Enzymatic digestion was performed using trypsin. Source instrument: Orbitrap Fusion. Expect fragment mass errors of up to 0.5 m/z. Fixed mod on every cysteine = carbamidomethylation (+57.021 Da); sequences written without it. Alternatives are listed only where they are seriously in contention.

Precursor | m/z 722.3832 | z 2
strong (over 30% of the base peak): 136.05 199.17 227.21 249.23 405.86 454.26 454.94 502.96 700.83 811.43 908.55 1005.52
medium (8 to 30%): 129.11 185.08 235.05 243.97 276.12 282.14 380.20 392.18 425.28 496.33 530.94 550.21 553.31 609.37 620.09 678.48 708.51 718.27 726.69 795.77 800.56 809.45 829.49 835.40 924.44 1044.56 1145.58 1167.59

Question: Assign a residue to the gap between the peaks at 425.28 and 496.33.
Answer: The residue matching the gap of 71.05 is alanine (A), residue mass 71.04.

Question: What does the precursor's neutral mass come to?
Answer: 1442.752 Da, where the mass equals 2 times (m/z − 1.00728).

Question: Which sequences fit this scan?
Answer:
1. YLDQDTVIAHLR [confident]

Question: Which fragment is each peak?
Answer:
* 249.23 = a(2)
* 392.18 = b(3)
* 425.28 = y(3)
* 496.33 = y(4)
* 609.37 = y(5)
* 708.51 = y(6)
* 718.27 = b(6)-H2O
* 809.45 = y(7)
* 835.40 = b(7)
* 924.44 = y(8)
* 1167.59 = y(10)

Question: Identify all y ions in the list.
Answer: y3, y4, y5, y6, y7, y8 and y10.

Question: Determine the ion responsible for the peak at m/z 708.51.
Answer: Peak m/z 708.51 -> y(6): the last 6 residues (VIAHLR), charge 1+.

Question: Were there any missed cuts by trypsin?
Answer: The peptide contains none.